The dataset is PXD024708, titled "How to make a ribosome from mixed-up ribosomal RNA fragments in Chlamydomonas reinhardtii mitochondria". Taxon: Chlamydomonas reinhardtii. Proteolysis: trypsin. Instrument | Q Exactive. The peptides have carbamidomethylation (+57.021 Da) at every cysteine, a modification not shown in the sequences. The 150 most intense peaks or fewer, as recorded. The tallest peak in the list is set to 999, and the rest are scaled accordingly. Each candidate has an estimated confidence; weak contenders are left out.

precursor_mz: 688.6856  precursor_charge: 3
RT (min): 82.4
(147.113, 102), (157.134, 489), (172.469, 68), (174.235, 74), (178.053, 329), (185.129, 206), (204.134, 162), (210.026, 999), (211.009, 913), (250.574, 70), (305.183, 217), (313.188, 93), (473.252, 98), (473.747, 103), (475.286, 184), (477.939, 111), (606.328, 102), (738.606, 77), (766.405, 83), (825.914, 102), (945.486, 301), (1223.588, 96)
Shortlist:
1. ALQTGELKDYPQNMAVTGK	99%
Chemical formula: C89H146N24O30S
Theoretical neutral mass: 2063.0357 Da
Precursor error: -0.4 ppm
Cleavages seen: 10 of 18
From protein: Uncharacterized protein (CHLRE_03g193550v5, A8IWI1)
Position in protein: 83-101
Organism: Chlamydomonas reinhardtii
Stretches of unproven order: A1-L2, G5-K8, D9-Y10, P11-N13, A15-V16
Ion assignments: 147.113 is y1, 204.134 is y2, 305.183 is y3, 475.286 is y5, 606.328 is y6, 945.486 is y9, 473.252 is y9^2+, 1223.588 is y11, 825.914 is y15^2+, 185.129 is b2, 313.188 is b3, 157.134 is a2